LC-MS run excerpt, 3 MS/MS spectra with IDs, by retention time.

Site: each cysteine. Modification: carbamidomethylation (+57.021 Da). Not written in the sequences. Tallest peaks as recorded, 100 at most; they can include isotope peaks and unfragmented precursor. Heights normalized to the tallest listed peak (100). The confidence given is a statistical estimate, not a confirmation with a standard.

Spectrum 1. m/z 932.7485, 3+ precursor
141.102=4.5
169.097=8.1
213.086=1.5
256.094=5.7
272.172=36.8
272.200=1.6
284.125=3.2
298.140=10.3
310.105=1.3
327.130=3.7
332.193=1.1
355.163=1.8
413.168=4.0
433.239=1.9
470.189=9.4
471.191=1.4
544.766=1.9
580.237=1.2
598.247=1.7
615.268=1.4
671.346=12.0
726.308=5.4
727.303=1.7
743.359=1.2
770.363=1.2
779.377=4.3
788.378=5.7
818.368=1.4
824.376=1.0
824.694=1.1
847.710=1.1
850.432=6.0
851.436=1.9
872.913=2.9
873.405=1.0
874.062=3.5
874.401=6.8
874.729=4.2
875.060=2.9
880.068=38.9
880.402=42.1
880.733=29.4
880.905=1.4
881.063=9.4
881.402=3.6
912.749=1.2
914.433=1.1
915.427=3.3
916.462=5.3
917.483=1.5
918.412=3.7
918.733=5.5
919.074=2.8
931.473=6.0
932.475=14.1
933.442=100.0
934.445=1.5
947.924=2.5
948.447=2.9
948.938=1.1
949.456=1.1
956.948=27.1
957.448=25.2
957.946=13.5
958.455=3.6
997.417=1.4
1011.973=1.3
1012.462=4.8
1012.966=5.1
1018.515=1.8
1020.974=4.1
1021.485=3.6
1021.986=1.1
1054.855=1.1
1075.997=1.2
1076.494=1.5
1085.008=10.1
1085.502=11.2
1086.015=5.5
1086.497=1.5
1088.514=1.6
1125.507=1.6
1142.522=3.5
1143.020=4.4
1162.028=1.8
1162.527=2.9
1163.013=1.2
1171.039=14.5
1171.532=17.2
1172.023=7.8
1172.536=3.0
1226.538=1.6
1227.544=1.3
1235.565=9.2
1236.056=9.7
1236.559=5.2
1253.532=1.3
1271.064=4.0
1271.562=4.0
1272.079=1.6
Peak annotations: y3 +QGK at 332.19 | y4 +T at 433.24 | y7 +PEE at 788.38 | y8 +K at 916.46 | y10 +GD at 1088.51 | y10^2+ at 544.77 | y14^2+ at 779.38 | y17^2+ +PEE at 956.95 | y18^2+ +Q at 1020.97 | y20^2+ +GA at 1085.01 | y21^2+ +D at 1142.52 | y22^2+ +G at 1171.04 | y23^2+ +E at 1235.57 | y24^2+ +A at 1271.06 | y25^3+ +P at 880.07 | b2 +(carb)-DP at 256.09 | b3 +A at 327.13 | y7-H2O at 770.36 | y17-NH3^2+ at 948.45 | y18-H2O^2+ at 1011.97 | y18-NH3^2+ at 1012.46 | y20-H2O^2+ at 1076.00 | y22-H2O^2+ at 1162.03 | y22-NH3^2+ at 1162.53 | y23-H2O^2+ at 1226.54 | int. PAE at 298.14 | int. QPE at 355.16 | int. PAEGD at 470.19 | int. PAEGD isotope at 471.19 | y25^3+ isotope at 880.40 | y25^3+ 2nd isotope at 880.73 | y25^3+ 3rd isotope at 881.06 | y17^2+ isotope at 957.45 | y17^2+ 2nd isotope at 957.95 | y17^2+ 3rd isotope at 958.46 | y18-NH3^2+ isotope at 1012.97 | y18^2+ isotope at 1021.49 | y18^2+ 2nd isotope at 1021.99 | y20-H2O^2+ isotope at 1076.49 | y20^2+ isotope at 1085.50 | y21^2+ isotope at 1143.02 | y22^2+ isotope at 1171.53 | y23^2+ isotope at 1236.06 | y23^2+ 2nd isotope at 1236.56 | y24^2+ isotope at 1271.56
Suggested sequence: (carb)-DPAEGDGAQPEETPRDGDKPEETQGK (confidence 99%)
Monoisotopic mass: 2795.2118 Da; Share of listed intensity explained: 55%; Bond coverage: 14 of 25; Source protein: Neutral alpha-glucosidase AB (GANAB, Q14697)

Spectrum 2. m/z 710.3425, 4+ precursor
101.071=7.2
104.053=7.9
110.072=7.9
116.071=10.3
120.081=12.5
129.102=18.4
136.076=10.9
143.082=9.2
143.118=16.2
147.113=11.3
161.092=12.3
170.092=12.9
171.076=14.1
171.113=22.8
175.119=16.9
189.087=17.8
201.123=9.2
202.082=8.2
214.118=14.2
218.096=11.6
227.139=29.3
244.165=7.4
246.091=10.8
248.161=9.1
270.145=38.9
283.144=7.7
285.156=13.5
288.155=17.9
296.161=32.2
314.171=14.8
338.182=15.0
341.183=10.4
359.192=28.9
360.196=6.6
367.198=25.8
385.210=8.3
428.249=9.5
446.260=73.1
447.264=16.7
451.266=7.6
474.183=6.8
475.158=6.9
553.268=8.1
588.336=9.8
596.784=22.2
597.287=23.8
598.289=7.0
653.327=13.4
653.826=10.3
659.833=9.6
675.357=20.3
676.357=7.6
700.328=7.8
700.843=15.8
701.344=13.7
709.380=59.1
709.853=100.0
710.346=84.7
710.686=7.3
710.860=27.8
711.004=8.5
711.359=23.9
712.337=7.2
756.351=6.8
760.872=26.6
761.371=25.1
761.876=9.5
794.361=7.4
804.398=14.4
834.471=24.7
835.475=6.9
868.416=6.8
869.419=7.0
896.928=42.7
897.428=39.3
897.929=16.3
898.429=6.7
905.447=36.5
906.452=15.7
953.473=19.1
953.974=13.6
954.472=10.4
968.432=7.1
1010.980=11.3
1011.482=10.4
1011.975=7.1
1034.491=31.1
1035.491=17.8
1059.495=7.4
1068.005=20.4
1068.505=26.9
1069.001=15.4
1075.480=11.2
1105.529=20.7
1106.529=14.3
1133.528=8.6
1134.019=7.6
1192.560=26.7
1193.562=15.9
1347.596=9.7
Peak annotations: y1 +K at 147.11 | y2 +T at 248.16 | y4 +PT at 446.26 | y12^2+ at 712.34 | y13^2+ +P at 760.87 | y15^2+ +SQ at 868.42 | y16^2+ +G at 896.93 | y17^2+ +L at 953.47 | y18^2+ +D at 1010.98 | y19^2+ +N at 1068.01 | y20^2+ +M at 1133.53 | b2 +ST at 189.09 | b3 +V at 288.16 | b4 +A at 359.19 | y1-H2O at 129.10 | y2-NH3^2+ at 116.07 | y4-H2O at 428.25 | y19-NH3^2+ at 1059.50 | b2-H2O at 171.08 | b3-H2O at 270.15 | b4-H2O at 341.18 | a2 at 161.09 | int. AVN at 285.16 | int. NMND at 475.16 | imm Q at 101.07 | imm M at 104.05 | imm H at 110.07 | b4 isotope at 360.20 | y4 isotope at 447.26 | y13^2+ isotope at 761.37 | y13^2+ 2nd isotope at 761.88 | y16^2+ isotope at 897.43 | y16^2+ 2nd isotope at 897.93 | y16^2+ 3rd isotope at 898.43 | y17^2+ isotope at 953.97 | y17^2+ 2nd isotope at 954.47 | y18^2+ isotope at 1011.48 | y18^2+ 2nd isotope at 1011.98 | y19^2+ isotope at 1068.51 | y19^2+ 2nd isotope at 1069.00
Suggested sequence: STVAVNMNDLGSQPHEDREPVDPTTK isolated at M+1 (confidence 90%)
Monoisotopic mass: 2836.3298 Da; Share of listed intensity explained: 38%; Bond coverage: 14 of 25; Source protein: Inositol 1,4,5-trisphosphate-gated calcium channel ITPR3 (ITPR3, Q14573)

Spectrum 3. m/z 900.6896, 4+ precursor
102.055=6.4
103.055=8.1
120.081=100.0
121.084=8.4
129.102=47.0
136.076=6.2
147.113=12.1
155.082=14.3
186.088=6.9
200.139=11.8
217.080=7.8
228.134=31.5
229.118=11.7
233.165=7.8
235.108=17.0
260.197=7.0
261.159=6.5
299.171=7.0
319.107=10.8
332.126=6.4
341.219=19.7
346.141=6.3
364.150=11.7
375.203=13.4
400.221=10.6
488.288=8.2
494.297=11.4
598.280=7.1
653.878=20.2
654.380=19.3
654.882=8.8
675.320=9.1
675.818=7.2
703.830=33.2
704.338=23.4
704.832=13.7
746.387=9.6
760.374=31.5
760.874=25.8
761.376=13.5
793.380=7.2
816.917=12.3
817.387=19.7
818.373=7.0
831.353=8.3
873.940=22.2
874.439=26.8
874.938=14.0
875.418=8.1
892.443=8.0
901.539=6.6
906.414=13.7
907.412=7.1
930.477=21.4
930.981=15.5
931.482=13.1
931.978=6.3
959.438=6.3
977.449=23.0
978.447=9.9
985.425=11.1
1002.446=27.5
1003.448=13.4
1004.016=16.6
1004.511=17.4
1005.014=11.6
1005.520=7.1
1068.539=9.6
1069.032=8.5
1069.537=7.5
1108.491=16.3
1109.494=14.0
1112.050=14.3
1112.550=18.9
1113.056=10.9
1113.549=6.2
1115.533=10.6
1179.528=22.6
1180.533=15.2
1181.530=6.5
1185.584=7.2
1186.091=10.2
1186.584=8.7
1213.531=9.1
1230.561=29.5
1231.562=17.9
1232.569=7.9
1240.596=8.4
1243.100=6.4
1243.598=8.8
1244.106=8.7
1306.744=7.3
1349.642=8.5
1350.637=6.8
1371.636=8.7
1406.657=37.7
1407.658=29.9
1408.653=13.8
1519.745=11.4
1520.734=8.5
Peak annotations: y1 +K at 147.11 | y2 +L at 260.20 | y4 +SF at 494.30 | y6 +HD at 746.39 | y7 +C at 906.41 | y8 +A at 977.45 | y9 +M at 1108.49 | y10 +A at 1179.53 | y12 +GL at 1349.64 | y12^2+ at 675.32 | y13 +G at 1406.66 | y13^2+ at 703.83 | y14 +I at 1519.75 | y14^2+ at 760.37 | y15^2+ +L at 816.92 | y16^2+ +N at 873.94 | y17^2+ +L at 930.48 | y18^2+ +F at 1004.02 | y19^2+ +E at 1068.54 | y20^2+ +S at 1112.05 | y21^2+ +F at 1185.58 | y22^2+ +D at 1243.10 | b3 +(carb)-KLD at 400.22 | b9 at 1002.45 | b10 +L at 1115.53 | b11 +D at 1230.56 | y1-H2O at 129.10 | y8-H2O at 959.44 | b5-NH3 at 598.28 | b9-NH3 at 985.43 | b11-NH3 at 1213.53 | int. GQ at 186.09 | int. LN-CO at 200.14 | int. DT at 217.08 | int. LN at 228.13 | int. LD at 229.12 | int. FL-CO at 233.17 | int. FS at 235.11 | int. FL at 261.16 | int. GQL at 299.17 | int. LNL at 341.22 | int. FSE-H2O at 346.14 | int. FSE at 364.15 | int. FLN at 375.20 | int. FLNL at 488.29 | imm E at 102.06 | imm F at 120.08 | imm F isotope at 121.08 | y12^2+ isotope at 675.82 | y13^2+ isotope at 704.34 | y14^2+ isotope at 760.87 | y14^2+ 2nd isotope at 761.38 | y16^2+ isotope at 874.44 | y16^2+ 2nd isotope at 874.94 | y7 isotope at 907.41 | y17^2+ isotope at 930.98 | y17^2+ 2nd isotope at 931.48 | y17^2+ 3rd isotope at 931.98 | y8 isotope at 978.45 | b9 isotope at 1003.45 | y18^2+ isotope at 1004.51 | y18^2+ 2nd isotope at 1005.01 | y18^2+ 3rd isotope at 1005.52 | y19^2+ isotope at 1069.03 | y19^2+ 2nd isotope at 1069.54 | y9 isotope at 1109.49 | y20^2+ isotope at 1112.55 | y20^2+ 2nd isotope at 1113.06 | y20^2+ 3rd isotope at 1113.55 | y10 isotope at 1180.53 | y10 2nd isotope at 1181.53 | y21^2+ isotope at 1186.09 | y21^2+ 2nd isotope at 1186.58 | b11 isotope at 1231.56 | b11 2nd isotope at 1232.57 | y22^2+ isotope at 1243.60 | y22^2+ 2nd isotope at 1244.11 | y12 isotope at 1350.64 | y13 isotope at 1407.66 | y13 2nd isotope at 1408.65
Suggested sequence: (carb)-KLDTNSDGQLDFSEFLNLIGGLAMACHDSFLK (confidence 99%)
Monoisotopic mass: 3598.7072 Da; Share of listed intensity explained: 85%; Bond coverage: 21 of 31; Source protein: Protein S100-A11 (S100A11, P31949)

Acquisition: The analysed material came from Homo sapiens. The proteins were cleaved with trypsin. The peptide ions were fragmented by HCD.